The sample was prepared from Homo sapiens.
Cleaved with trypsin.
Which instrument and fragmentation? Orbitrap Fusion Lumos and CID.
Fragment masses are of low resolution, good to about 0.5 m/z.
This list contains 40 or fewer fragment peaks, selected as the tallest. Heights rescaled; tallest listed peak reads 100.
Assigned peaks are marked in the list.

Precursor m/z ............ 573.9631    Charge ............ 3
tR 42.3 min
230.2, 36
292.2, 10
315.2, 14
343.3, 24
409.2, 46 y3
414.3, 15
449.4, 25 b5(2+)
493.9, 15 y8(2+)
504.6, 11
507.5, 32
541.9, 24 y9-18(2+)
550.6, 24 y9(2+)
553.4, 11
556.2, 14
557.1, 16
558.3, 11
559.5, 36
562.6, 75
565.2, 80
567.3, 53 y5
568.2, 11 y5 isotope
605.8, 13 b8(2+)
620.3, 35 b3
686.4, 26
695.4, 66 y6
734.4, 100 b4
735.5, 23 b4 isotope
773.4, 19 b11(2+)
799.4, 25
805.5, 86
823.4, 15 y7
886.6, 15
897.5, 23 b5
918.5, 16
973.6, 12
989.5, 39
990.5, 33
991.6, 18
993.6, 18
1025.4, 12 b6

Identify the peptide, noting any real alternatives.
[+229.1629]-NYINYQQGTPHR
Confidence: high
Could also be: none

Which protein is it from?
Latexin (LXN, Q9BS40), residues 19 to 30.

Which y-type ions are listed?
y3, y5, y6, y7, y8 and y9.

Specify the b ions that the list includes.
b3, b4, b5, b6, b8 and b11.